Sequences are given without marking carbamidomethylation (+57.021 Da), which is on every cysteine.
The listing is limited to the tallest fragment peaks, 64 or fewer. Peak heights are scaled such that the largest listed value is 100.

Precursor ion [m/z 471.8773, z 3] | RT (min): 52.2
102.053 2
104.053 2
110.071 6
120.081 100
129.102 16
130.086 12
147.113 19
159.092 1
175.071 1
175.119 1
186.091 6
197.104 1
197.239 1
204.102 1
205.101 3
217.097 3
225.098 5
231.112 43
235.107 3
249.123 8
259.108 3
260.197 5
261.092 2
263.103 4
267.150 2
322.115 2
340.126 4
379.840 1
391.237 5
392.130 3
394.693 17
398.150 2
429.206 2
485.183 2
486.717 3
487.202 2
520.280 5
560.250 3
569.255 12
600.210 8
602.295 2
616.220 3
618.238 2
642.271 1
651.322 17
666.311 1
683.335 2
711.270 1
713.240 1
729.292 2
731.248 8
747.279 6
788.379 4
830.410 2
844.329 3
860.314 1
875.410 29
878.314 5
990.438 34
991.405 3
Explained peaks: 147.11 [y1 +K]; 260.20 [y2 +L]; 391.24 [y3 +M]; 520.28 [y4 +E]; 651.32 [y5 +M]; 788.38 [y6 +H]; 394.69 [y6++]; 875.41 [y7 +S]; 990.44 [y8 +D]; 569.26 [y9++ +F]; 379.84 [y9+++]; 129.10 [y1-H2O]; 130.09 [y1-NH3]; 429.21 [y7-H2O++]; 486.72 [y8-H2O++]; 560.25 [y9-H2O++]; 259.11 [b2-H2O]; 249.12 [a2]; 197.10 [int SH-CO]; 225.10 [int SH]; 235.11 [int FD-CO]; 261.09 [int ME]; 263.10 [int FD]; 322.12 [int DSH-H2O]; 340.13 [int DSH]; 392.13 [int MEM]; 398.15 [int HME]; 485.18 [int SHME]; 104.05 [M immonium]; 110.07 [H immonium]; 120.08 [F immonium]
Matches:
1. EFFDSHMEMLK (0.99)
Molecular formula: C63H92N14O19S2
Explained intensity: 73%
Protein: UBA domain-containing protein (SMACR_07551, A0A8S8ZZB0)
Position in protein: 344-354
Taxon: Sordaria macrospora
Observed mass: 1412.610 Da

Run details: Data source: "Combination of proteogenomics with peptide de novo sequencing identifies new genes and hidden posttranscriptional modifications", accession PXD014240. Species: Sordaria macrospora. Sample conditions: strain: R19027 (wild type); genotype: wild type; genome: PRJNA391581; material: mycelium; time: 7 days; medium: BMM liquid medium; method: trypsin digestion, pH 8. Proteins were proteolysed with trypsin.